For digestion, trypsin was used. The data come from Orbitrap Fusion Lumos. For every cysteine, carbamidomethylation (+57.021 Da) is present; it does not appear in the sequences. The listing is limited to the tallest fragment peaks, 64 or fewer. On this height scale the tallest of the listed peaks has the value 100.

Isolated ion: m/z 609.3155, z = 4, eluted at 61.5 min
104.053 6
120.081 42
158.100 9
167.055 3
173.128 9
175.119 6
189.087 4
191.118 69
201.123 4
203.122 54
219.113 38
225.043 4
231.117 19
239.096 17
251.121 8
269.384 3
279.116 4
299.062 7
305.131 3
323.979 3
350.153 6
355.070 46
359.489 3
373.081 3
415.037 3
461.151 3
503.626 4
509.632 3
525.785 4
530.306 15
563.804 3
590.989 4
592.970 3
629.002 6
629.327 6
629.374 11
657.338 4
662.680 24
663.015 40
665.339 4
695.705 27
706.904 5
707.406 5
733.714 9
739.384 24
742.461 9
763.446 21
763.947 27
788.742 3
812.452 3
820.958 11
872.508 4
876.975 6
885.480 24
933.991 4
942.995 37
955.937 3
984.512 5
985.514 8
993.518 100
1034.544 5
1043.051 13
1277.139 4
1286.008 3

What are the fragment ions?
imm. M	104.053
imm. F	120.081
int(VT-CO)	173.128
y1	175.119
a2	191.118
int(VT)	201.123
int(MV-CO)	203.122
b2	219.113
int(MV)	231.117
int(FM-CO)	251.121
int(FM)	279.116
b3	350.153
int(TDED)	461.151
y4	530.306
y15³⁺	629.002
y5	629.374
y16³⁺	662.680
y16³⁺ iso1	663.015
y17³⁺	695.705
y11²⁺	706.904
y11²⁺ iso1	707.406
y18³⁺	739.384
y6	742.461
y12²⁺	763.446
y12²⁺ iso1	763.947
y13-NH3²⁺	812.452
y13²⁺	820.958
y14-NH3²⁺	876.975
y14²⁺	885.480
y15-H2O²⁺	933.991
y15²⁺	942.995
y16-H2O²⁺	984.512
y16²⁺	993.518
y17-NH3²⁺	1034.544
y17²⁺	1043.051

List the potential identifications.
1. AFMVTDEDIRKQEELVQQVR, 99%